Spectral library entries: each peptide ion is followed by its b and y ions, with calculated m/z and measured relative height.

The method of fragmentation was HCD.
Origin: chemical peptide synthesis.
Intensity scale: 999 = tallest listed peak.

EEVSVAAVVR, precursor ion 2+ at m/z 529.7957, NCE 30
BEGIN PEAKS
1) 175.1190  90 (y1)
2) 259.0925  390 (b2)
3) 274.1874  70 (y2)
4) 307.7029  20 (y6++)
5) 358.1609  60 (b3)
6) 373.2558  120 (y3)
7) 400.7531  20 (y8++)
8) 444.2929  300 (y4)
9) 445.1929  20 (b4)
10) 515.3300  999 (y5)
11) 614.3984  320 (y6)
12) 701.4304  849 (y7)
13) 800.4988  360 (y8)
14) 929.5414  10 (y9)
END PEAKS

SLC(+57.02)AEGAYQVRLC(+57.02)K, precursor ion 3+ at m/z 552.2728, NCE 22
BEGIN PEAKS
1) 201.1234  160 (b2)
2) 361.1540  60 (b3)
3) 432.1911  20 (b4)
4) 483.7631  10 (y7++)
5) 519.2817  10 (y8++)
6) 547.7924  140 (y9++)
7) 561.2337  10 (b5)
8) 612.3137  150 (y10++)
9) 647.8323  410 (y11++)
10) 727.8476  999 (y12++)
END PEAKS

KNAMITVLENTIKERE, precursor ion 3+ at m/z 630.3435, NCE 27
BEGIN PEAKS
1) 148.0604  555 (y1)
2) 433.2041  111 (y3)
3) 445.2405  222 (y7++)
4) 558.3068  111 (b5)
5) 561.2991  222 (y4)
6) 566.3038  222 (y9++)
7) 608.3237  111 (b11++)
8) 666.3619  333 (y11++)
9) 674.3832  222 (y5)
10) 722.9039  222 (y12++)
11) 758.4229  222 (b7)
12) 788.4242  333 (y13++)
13) 823.9427  444 (y14++)
14) 871.5070  111 (b8)
15) 880.9642  999 (y15++)
16) 889.4738  111 (y7)
17) 1000.5496  111 (b9)
18) 1018.5164  111 (y8)
END PEAKS

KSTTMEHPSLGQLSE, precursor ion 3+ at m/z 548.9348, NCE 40
BEGIN PEAKS
1) 148.0604  999 (y1)
2) 216.1343  60 (b2)
3) 235.0925  719 (y2)
4) 317.1819  20 (b3)
5) 408.1895  100 (b7++)
6) 418.2296  20 (b4)
7) 456.7158  10 (b8++)
8) 500.2318  240 (b9++)
9) 549.2701  30 (b5)
10) 556.7739  40 (b10++)
11) 585.2846  240 (b11++)
12) 649.3139  110 (b12++)
13) 678.3127  70 (b6)
14) 749.3719  30 (b14++)
15) 815.3716  380 (b7)
16) 1112.5405  20 (b10)
17) 1169.5619  90 (b11)
18) 1297.6205  20 (b12)
END PEAKS

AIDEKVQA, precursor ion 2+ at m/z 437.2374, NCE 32
BEGIN PEAKS
1) 185.1284  457 (b2)
2) 218.1135  114 (y2)
3) 300.1554  100 (b3)
4) 317.1819  128 (y3)
5) 401.7189  14 (y7++)
6) 429.1980  29 (b4)
7) 445.2769  243 (y4)
8) 557.2930  100 (b5)
9) 574.3195  257 (y5)
10) 656.3614  57 (b6)
11) 689.3464  999 (y6)
12) 802.4305  29 (y7)
END PEAKS

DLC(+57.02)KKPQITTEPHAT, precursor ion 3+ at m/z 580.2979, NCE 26
BEGIN PEAKS
1) 229.1183  200 (b2)
2) 425.2143  799 (y4)
3) 547.7775  200 (y10++)
4) 657.8397  799 (b11++)
5) 675.8724  200 (y12++)
6) 706.3661  399 (b12++)
7) 755.8878  999 (y13++)
8) 774.8956  399 (b13++)
END PEAKS

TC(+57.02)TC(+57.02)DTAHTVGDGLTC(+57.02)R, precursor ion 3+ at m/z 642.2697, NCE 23
BEGIN PEAKS
1) 262.0856  340 (b2)
2) 363.1333  30 (b3)
3) 436.1973  20 (y3)
4) 474.1709  40 (b8++)
5) 524.6948  50 (b9++)
6) 558.2667  30 (y10++)
7) 574.2290  60 (b10++)
8) 593.7853  10 (y11++)
9) 638.1909  20 (b5)
10) 644.3091  80 (y12++)
11) 660.2532  30 (b12++)
12) 688.7639  10 (b13++)
13) 701.8226  60 (y13++)
14) 721.3298  20 (y6)
15) 778.3512  160 (y7)
16) 781.8380  190 (y14++)
17) 832.3618  999 (y15++)
18) 877.4196  40 (y8)
19) 912.3771  40 (y16++)
20) 978.4673  40 (y9)
END PEAKS

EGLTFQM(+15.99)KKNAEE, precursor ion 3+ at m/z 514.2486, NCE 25
BEGIN PEAKS
1) 148.0604  400 (y1)
2) 187.0713  40 (b2)
3) 277.1030  10 (y2)
4) 300.1554  10 (b3)
5) 359.6901  20 (y6++)
6) 433.2078  50 (y7++)
7) 497.2371  340 (y8++)
8) 548.2715  60 (b5)
9) 570.7713  999 (y9++)
10) 621.2952  949 (y10++)
11) 677.8372  130 (y11++)
12) 697.3427  20 (b12++)
13) 706.3480  80 (y12++)
14) 718.3730  30 (y6)
END PEAKS

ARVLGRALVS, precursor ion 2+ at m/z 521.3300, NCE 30
BEGIN PEAKS
1) 106.0499  170 (y1)
2) 205.1183  170 (y2)
3) 228.1455  230 (b2)
4) 327.2139  320 (b3)
5) 362.7325  90 (b7++)
6) 419.2745  240 (b8++)
7) 468.8087  999 (b9++)
8) 485.8115  70 (y9++)
9) 602.3621  140 (y6)
10) 715.4461  170 (y7)
11) 814.5145  480 (y8)
END PEAKS